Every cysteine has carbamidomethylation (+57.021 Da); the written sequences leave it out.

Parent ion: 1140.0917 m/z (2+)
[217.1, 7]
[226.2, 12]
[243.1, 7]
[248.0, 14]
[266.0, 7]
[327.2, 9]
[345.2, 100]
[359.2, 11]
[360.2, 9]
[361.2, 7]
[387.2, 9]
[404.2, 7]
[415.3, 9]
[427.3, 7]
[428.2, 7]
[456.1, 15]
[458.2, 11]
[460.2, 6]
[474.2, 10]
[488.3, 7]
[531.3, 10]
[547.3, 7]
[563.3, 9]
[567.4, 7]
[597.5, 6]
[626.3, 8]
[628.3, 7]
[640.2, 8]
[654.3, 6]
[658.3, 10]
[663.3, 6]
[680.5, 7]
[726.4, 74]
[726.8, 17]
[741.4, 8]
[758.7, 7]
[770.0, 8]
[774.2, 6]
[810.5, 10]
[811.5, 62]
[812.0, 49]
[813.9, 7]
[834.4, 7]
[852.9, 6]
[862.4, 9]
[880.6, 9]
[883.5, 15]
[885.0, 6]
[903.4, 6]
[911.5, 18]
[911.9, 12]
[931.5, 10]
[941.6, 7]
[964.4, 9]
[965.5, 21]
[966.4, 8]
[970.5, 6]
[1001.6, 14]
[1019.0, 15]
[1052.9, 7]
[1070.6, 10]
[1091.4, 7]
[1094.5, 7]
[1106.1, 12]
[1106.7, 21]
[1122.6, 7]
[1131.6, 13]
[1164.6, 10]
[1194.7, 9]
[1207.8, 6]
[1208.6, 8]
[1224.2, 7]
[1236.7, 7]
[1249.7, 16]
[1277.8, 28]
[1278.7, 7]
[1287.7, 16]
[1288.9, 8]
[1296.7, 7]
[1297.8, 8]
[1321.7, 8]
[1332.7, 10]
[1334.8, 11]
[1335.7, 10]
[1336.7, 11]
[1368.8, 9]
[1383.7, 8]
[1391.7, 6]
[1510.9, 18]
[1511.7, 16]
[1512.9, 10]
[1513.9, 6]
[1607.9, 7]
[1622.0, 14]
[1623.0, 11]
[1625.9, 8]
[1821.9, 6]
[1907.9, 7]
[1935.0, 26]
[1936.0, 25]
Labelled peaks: b_2 (243.1), y_2 (248.0), y_3-H2O (327.2), y_3 (345.2), b_4 (456.1), y_4 (458.2), b_6-H2O (640.2), y_6 (654.3), b_6 (658.3), y_7 (741.4), b_13++ (770.0), y_14++ (811.5), a_8 (883.5), b_8 (911.5), y_18++ (1019.0), y_12 (1368.8), b_12 (1391.7), b_14-H2O (1607.9), y_14 (1622.0), y_14 isotope (1623.0), b_14 (1625.9), b_16 (1821.9), b_17 (1935.0), b_17 isotope (1936.0)
First choice: IEVNSDPRPGYYFSPVIPTK
Reliability: almost certain
Elemental formula: C106H159N25O31; Mass error: +2.4 ppm; Matched intensity: 34%; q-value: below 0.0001; Protein match: Uncharacterized protein (Nmar_1651, A9A1N2); Protein positions: 109-128; Species: Nitrosopumilus maritimus; Order not fixed by the main ion series: I1-E2, V3-N4, S5-D6, P7-R8, P9-Y12, P15-V16, T19-K20

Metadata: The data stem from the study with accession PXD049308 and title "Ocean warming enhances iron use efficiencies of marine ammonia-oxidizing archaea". Source organism: Nitrosopumilus maritimus SCM1. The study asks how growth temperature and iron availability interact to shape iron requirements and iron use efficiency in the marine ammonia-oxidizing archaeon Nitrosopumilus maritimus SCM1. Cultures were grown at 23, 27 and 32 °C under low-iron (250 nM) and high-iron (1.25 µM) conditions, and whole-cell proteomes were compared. Sample conditions: strain: SCM1; material: whole cells; medium: trace metal clean medium with 1 mM ammonia. The digestion used trypsin. The instrument in this experiment was Orbitrap Fusion. Fragments were measured at unit resolution, so match them within 0.5 m/z.